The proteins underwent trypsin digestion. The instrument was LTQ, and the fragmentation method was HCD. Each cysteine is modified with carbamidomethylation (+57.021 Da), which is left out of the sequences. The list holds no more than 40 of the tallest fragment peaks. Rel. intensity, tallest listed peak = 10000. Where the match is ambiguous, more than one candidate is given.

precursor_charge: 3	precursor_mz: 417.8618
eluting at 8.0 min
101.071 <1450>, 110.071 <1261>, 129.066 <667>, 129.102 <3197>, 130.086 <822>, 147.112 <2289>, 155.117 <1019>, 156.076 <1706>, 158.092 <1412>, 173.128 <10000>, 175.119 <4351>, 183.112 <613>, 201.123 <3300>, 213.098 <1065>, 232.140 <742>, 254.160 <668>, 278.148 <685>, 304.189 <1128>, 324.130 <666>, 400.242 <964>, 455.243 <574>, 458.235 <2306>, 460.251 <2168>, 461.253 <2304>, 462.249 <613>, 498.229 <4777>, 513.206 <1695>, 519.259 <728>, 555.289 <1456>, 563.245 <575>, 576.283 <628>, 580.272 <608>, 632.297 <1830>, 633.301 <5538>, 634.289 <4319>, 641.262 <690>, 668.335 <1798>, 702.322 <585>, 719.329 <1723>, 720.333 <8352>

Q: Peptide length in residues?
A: The peptide is 12 residues long.

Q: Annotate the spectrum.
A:
mz,ion
101.071,immonium Q
110.071,immonium H
156.076,y1+
213.098,y2+
254.160,b2+
324.130,y3-NH3+
498.229,b4+
513.206,y5+
641.262,y7+
668.335,b6+

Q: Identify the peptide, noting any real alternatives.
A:
- RPEDIGAGDQGH, probability 99%